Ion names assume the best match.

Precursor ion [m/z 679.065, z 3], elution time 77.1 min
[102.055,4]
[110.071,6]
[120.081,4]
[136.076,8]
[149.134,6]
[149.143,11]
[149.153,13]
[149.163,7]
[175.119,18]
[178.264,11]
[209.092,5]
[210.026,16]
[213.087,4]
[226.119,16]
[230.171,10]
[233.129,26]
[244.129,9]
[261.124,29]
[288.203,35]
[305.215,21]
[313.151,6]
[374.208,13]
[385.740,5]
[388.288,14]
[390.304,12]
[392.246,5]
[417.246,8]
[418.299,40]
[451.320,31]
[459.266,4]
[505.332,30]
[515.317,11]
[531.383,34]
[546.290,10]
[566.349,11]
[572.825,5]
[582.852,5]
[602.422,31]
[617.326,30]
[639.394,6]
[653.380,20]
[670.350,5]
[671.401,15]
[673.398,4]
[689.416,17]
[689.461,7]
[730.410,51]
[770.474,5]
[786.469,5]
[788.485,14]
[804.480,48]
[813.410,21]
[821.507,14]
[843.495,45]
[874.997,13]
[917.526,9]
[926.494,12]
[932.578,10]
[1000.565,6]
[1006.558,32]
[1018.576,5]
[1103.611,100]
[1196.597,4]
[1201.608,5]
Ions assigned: y1 +R 175.119, y2 +L 288.203, y3 +E 417.246, y4 +E 546.290, y5 +A 617.326, y6 +L 730.410, y7 +I 843.495, y8 +Y 1006.558, y9 +P 1103.611, b6 932.578, b7²⁺ +P 515.317, PYI internal 374.208, imm. E 102.055, imm. Y 136.076, cleaved tag 305.215
ID: ILASDK[+304.2071]PYILAEELR
Reliability: 0.99
PTMs: a TMTpro tag on K6 | Molecular formula: C87[13C]7H156N20[15N]2O27 | Protein: Alpha-actinin-2 (Actn2, Q9JI91) | Protein positions: 837-851 | Species: Mus musculus | Neutral mass: 2034.173 Da | Residues the ladder does not order: I1-K6

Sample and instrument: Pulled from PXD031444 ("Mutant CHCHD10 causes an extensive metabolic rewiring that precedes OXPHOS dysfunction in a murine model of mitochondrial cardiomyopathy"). Species of origin: Mus musculus. Peptides were generated by digestion with trypsin. Spectra were recorded on Orbitrap Fusion Lumos using HCD fragmentation.